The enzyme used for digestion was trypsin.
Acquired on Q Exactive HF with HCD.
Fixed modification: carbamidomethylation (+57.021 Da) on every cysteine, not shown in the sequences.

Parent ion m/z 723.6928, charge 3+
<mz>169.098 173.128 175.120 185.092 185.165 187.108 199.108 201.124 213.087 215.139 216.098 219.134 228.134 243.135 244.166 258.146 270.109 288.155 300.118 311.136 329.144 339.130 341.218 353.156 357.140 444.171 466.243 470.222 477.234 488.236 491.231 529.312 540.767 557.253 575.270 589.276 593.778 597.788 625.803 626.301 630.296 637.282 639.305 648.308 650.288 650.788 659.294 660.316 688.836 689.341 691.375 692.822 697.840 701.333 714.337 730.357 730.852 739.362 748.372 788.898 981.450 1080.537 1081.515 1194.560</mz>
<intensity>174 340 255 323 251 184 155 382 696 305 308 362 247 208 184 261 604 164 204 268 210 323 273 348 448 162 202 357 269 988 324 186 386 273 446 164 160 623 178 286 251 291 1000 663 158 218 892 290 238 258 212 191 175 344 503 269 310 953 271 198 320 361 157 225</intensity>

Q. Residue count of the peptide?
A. It has 21 residues.

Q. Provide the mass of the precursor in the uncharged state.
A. 2168.057 Da, which is the difference m/z − 1.00728 multiplied by 3.

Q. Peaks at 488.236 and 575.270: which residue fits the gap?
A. Subtraction gives 87.034, which matches the residue mass of serine (S) (87.032).

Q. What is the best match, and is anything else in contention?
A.
  TNHIGHTGYVNTVTVSPDGSL (very strong)

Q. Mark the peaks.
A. internal VS-H2O = 169.10, internal SP = 185.09, internal VS = 187.11, y2-H2O = 201.12, internal PD = 213.09, b2 = 216.10, y2 = 219.13, y3-H2O = 258.15, internal PDG = 270.11, internal TVS = 288.16, internal SPD = 300.12, b3 = 353.16, internal SPDG = 357.14, b4 = 466.24, y5-H2O = 470.22, y5 = 488.24, b9^2 = 491.23, b10^2 = 540.77, y6-H2O = 557.25, y6 = 575.27, b11-NH3^2 = 589.28, b11^2 = 597.79, b12-H2O^2 = 639.31, b12^2 = 648.31, b6 = 660.32, b13-H2O^2 = 688.84, b13-NH3^2 = 689.34, b13^2 = 697.84, b14-H2O^2 = 739.36, b14^2 = 748.37, b15-H2O^2 = 788.90, b9 = 981.45, b10 = 1080.54, b11 = 1194.56

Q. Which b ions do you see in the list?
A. b2, b3, b4, b6, b9, b10, b11, b12, b13 and b14.

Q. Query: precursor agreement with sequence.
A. The theoretical value, m/z 723.6905, yields a relative error of +3.1 ppm.